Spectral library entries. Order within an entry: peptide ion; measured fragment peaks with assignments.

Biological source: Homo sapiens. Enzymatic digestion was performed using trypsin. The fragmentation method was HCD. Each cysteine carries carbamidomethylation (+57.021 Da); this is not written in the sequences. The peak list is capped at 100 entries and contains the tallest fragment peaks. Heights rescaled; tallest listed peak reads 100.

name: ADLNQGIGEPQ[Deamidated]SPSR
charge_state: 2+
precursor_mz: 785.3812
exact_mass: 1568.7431
x: [175.119, 183.112, 186.124, 187.071, 193.097, 200.102, 201.123, 214.117, 215.114, 215.138, 221.090, 226.119, 228.134, 243.108, 267.585, 296.196, 297.155, 300.157, 305.090, 332.604, 339.166, 359.203, 396.186, 413.214, 414.198, 431.226, 446.235, 501.176, 525.230, 527.178, 528.243, 531.178, 537.256, 540.191, 541.717, 542.256, 549.710, 560.622, 560.716, 564.237, 577.290, 582.250, 599.277, 608.618, 618.289, 625.782, 649.819, 671.346, 672.331, 678.337, 681.318, 685.342, 695.339, 702.319, 712.352, 724.331, 730.836, 732.343, 749.023, 749.351, 749.682, 750.365, 752.855, 753.364, 763.361, 774.382, 775.394, 776.383, 776.859, 801.373, 825.398, 834.389, 850.356, 858.395, 863.395, 902.899, 911.900, 912.414, 913.430, 962.431, 971.475, 995.453, 1009.445, 1011.471, 1028.499, 1073.527, 1095.489, 1104.521, 1132.526, 1136.484, 1139.528, 1151.551, 1156.550, 1157.557, 1249.586, 1250.570, 1270.601, 1282.559, 1574.722, 1575.158]
y: [14, 5, 2, 3, 5, 2, 3, 3, 11, 3, 2, 20, 5, 5, 3, 9, 3, 4, 4, 3, 3, 12, 5, 3, 4, 3, 15, 2, 4, 5, 2, 3, 3, 4, 3, 3, 3, 12, 7, 3, 3, 10, 5, 4, 3, 4, 12, 3, 71, 11, 5, 3, 3, 5, 5, 3, 3, 4, 10, 6, 5, 4, 4, 9, 4, 3, 4, 5, 10, 13, 4, 5, 5, 90, 3, 4, 20, 34, 5, 5, 20, 12, 4, 4, 58, 43, 4, 3, 100, 12, 4, 11, 5, 10, 10, 10, 6, 4, 5, 4]
label: ["y1", null, null, "b2", null, null, null, null, null, null, null, null, "int(GIG)", null, null, null, null, "b3", null, null, null, "y3", "b4-H2O", "int(LNQG)", "b4", null, "y4", null, "b5-NH3", null, null, null, null, null, null, "b5", null, null, null, null, null, "b6-NH3", "b6", null, null, null, null, null, "y6", null, null, null, "b7-NH3", null, null, null, null, null, null, null, null, null, null, null, null, null, null, null, "parent-NH3++", "y7", null, null, null, "y8", null, null, null, null, null, null, "y9", null, null, "y10-NH3", "y10", null, null, null, null, null, "y11-NH3", null, "y11", null, null, null, "y12", null, null, null]
Confidence: almost certain

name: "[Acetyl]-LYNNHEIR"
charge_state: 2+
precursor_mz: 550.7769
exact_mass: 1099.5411
x: [101.070, 102.054, 110.071, 119.775, 120.080, 125.106, 126.091, 128.107, 129.101, 130.085, 136.076, 143.117, 147.113, 169.120, 171.112, 175.119, 178.085, 183.147, 185.165, 187.107, 213.160, 218.149, 224.112, 235.081, 242.037, 244.138, 244.164, 245.165, 249.159, 252.110, 256.201, 262.150, 268.112, 272.125, 273.159, 274.188, 278.112, 288.204, 291.171, 301.156, 305.185, 317.650, 319.167, 323.210, 326.165, 333.938, 334.674, 361.441, 379.104, 383.185, 391.699, 403.955, 405.207, 417.246, 433.209, 464.717, 473.230, 486.264, 487.257, 494.234, 495.193, 500.233, 518.776, 532.251, 533.766, 541.773, 542.267, 543.280, 554.304, 556.317, 577.257, 601.296, 608.280, 634.298, 644.341, 645.552, 651.319, 668.349, 706.297, 730.358, 731.372, 741.463, 745.388, 748.340, 765.367, 770.362, 771.342, 782.390, 793.365, 809.397, 813.348, 819.385, 865.403, 928.435, 932.467, 945.455, 956.428, 957.960, 987.484, 1027.789]
y: [3, 5, 10, 2, 3, 6, 8, 100, 22, 5, 30, 4, 11, 2, 7, 22, 4, 4, 7, 2, 4, 2, 2, 4, 2, 2, 5, 15, 6, 2, 3, 3, 2, 4, 14, 12, 4, 15, 29, 10, 2, 2, 9, 3, 2, 2, 5, 2, 2, 7, 6, 2, 3, 10, 5, 5, 14, 16, 6, 2, 2, 4, 7, 2, 4, 10, 15, 18, 13, 4, 9, 4, 2, 2, 5, 2, 2, 18, 14, 3, 3, 6, 4, 3, 16, 2, 2, 69, 6, 7, 2, 28, 2, 7, 17, 43, 10, 2, 3, 2]
label: [null, "imm E", "imm H", null, null, null, null, "a1", null, null, "imm Y", null, null, null, null, "y1", null, null, null, null, null, null, null, null, null, null, null, null, null, "int(NH)", null, null, null, null, null, null, "int(YN)", "y2", "a2", "b2-H2O", null, null, "b2", null, "y5-NH3++", null, "y5++", null, null, "y6-NH3++", "y6++", null, null, "y3", "b3", "y7-NH3++", "y7++", null, null, "int(NHEI)", "int(NNHE)", null, null, null, null, "parent-H2O++", "parent-NH3++", null, "y4", null, null, null, null, null, null, null, "y5-NH3", "y5", null, null, null, null, null, null, "y6-NH3", null, null, "y6", null, null, "b6", null, null, "y7-NH3", null, "y7", null, null, null, null]
Confidence: almost certain

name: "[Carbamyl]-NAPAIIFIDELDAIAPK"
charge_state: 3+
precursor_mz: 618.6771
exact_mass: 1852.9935
x: [102.056, 103.055, 103.105, 115.051, 120.081, 120.488, 129.102, 130.062, 133.060, 133.086, 135.701, 136.077, 137.169, 141.103, 143.359, 147.113, 157.134, 158.057, 158.092, 169.098, 185.059, 185.129, 186.088, 187.071, 197.128, 199.181, 201.124, 217.082, 225.197, 226.156, 229.093, 229.119, 233.165, 240.135, 242.151, 244.166, 245.078, 254.186, 261.160, 273.582, 281.126, 281.882, 282.182, 300.155, 309.119, 315.203, 325.223, 326.146, 339.273, 353.219, 358.161, 367.271, 370.017, 376.185, 380.158, 395.265, 397.186, 428.290, 429.251, 465.244, 466.307, 473.187, 482.272, 483.283, 493.242, 499.325, 500.322, 510.267, 514.344, 542.338, 543.333, 544.225, 581.341, 606.324, 614.352, 623.348, 657.308, 727.433, 728.331, 733.336, 746.219, 770.429, 786.386, 802.417, 804.384, 813.440, 856.475, 857.489, 971.509, 1084.588, 1231.668, 1232.650, 1344.733, 1369.934, 1734.604]
y: [10, 3, 3, 39, 79, 2, 13, 12, 3, 5, 3, 3, 2, 15, 3, 17, 4, 100, 4, 53, 3, 3, 3, 3, 3, 5, 10, 9, 3, 6, 28, 14, 19, 5, 3, 75, 19, 3, 5, 3, 5, 12, 57, 6, 10, 53, 4, 10, 5, 4, 6, 15, 3, 5, 24, 16, 37, 4, 4, 3, 4, 5, 5, 4, 16, 14, 6, 36, 3, 20, 4, 13, 3, 16, 40, 13, 10, 26, 5, 4, 3, 5, 3, 3, 3, 3, 6, 4, 47, 17, 19, 11, 6, 3, 3]
label: ["imm E", null, null, null, "imm F", null, "y1-H2O", "a1", null, null, null, null, null, "int(AP-CO)", null, "y1", "int(AI-CO)", "b1", null, "int(AP)", null, "int(AI)", null, "int(DA)", null, null, "int(ID-CO)", "int(DE-CO)", null, "y2-H2O", "b2", "int(ID)", "int(IF-CO)", "int(APA)", null, "y2", "int(DE)", null, "int(IF)", null, null, null, "int(PAI)", "int(LDA)", "b3-NH3", "y3", null, "b3", null, "int(APAI)", "int(IDE)", null, null, "int(FID)", "b4-NH3", "int(PAII)", "b4", "y4", null, null, null, "int(DELD)", "a5", null, "b5-NH3", "y5", null, "b5", null, "int(PAIIF)", null, null, null, "b6-NH3", "y6", "b6", null, "y7", null, null, null, "b7", null, null, null, null, "y8", null, "y9", "y10", "y11", null, "y12", null, null]
Confidence: almost certain